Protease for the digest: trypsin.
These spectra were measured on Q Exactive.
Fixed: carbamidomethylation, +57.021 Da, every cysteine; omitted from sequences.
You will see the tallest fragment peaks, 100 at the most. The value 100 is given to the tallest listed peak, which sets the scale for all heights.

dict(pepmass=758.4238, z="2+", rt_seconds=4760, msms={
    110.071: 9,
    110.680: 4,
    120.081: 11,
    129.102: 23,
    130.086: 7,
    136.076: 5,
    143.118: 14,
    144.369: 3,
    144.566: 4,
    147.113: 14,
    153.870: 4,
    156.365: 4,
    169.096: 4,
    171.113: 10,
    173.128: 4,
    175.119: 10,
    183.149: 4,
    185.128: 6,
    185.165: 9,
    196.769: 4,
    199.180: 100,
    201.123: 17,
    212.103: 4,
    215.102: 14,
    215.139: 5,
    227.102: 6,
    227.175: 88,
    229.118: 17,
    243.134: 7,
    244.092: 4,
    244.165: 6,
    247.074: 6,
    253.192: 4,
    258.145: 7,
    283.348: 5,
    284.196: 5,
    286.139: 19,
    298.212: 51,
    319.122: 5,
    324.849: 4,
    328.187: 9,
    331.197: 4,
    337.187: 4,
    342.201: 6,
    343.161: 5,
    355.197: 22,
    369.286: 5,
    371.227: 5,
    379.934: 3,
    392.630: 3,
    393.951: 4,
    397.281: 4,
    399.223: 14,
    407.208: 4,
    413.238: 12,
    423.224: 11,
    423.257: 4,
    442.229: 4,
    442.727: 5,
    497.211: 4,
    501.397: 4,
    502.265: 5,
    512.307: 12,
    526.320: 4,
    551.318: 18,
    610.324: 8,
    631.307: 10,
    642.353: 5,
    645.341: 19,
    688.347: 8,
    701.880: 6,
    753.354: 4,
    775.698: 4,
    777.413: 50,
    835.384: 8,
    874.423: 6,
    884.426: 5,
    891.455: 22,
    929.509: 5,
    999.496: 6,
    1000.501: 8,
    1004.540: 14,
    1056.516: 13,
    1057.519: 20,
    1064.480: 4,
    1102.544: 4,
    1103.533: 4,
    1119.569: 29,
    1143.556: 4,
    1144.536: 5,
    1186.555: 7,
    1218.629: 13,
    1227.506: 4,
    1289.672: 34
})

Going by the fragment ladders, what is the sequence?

Since the precursor at m/z 758.4238 has charge 2+, its neutral mass is 1514.833 Da.

Stepping through the y ions from the C-terminus, beginning from water plus a proton (19.018):
y1 147.113: +128.095 = K
y3 423.224: +276.111 = tentatively E + F, order unknown
y4 551.318: +128.094 = K
y6 777.413: +226.095 = tentatively E + P, order unknown
y7 891.455: +114.042 = N
y8 1004.540: +113.085 = L/I
y9 1119.569: +115.029 = D
y10 1218.629: +99.060 = V
y11 1289.672: +71.043 = A
Beyond the last y ion, up to the whole peptide (MH+): 226.17 = tentatively L/I + L/I

b series read N-terminus first; origin at a proton (1.007):
b2 227.175: +226.168 = tentatively L/I + L/I
b3 298.212: +71.037 = A
b4 397.281: +99.069 = V
b5 512.307: +115.026 = D

Putting the steps together: [226.168]AVDLN[226.095]K[276.111]K. This is not a full sequence. Each L may be isoleucine.

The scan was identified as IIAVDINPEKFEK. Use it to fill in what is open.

226.168 Da is II, whose residues add up to 226.168.
226.095 Da is PE, whose residues add up to 226.095.
276.111 Da is FE, whose residues add up to 276.111.
The peptide's calculated mass is 1514.834 Da.

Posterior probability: 99%
Fragment ions: y1 = 147.113; y3 = 423.224; y4 = 551.318; y6 = 777.413; y7 = 891.455; y8 = 1004.540; y9 = 1119.569; y10 = 1218.629; y11 = 1289.672; y11(2+) = 645.341; y12(2+) = 701.880; b2 = 227.175; b3 = 298.212; b4 = 397.281; b5 = 512.307; y1-H2O = 129.102; y1-NH3 = 130.086; y2-H2O = 258.145; y7-NH3 = 874.423; y9-NH3 = 1102.544; a2 = 199.180; a4 = 369.286; int AV-CO = 143.118; int AV = 171.113; int IA = 185.128; int DI-CO = 201.123; int NP = 212.103; int VD = 215.102; int PE = 227.102; int DI = 229.118; int IAV = 284.196; int AVD = 286.139; int VDI = 328.187; int PEK-H2O = 337.187; int DIN = 343.161; int PEK = 355.197; int IAVD = 399.223; int VDIN = 442.229; int PEKF = 502.265; int PEKFE = 631.307; F immonium = 120.081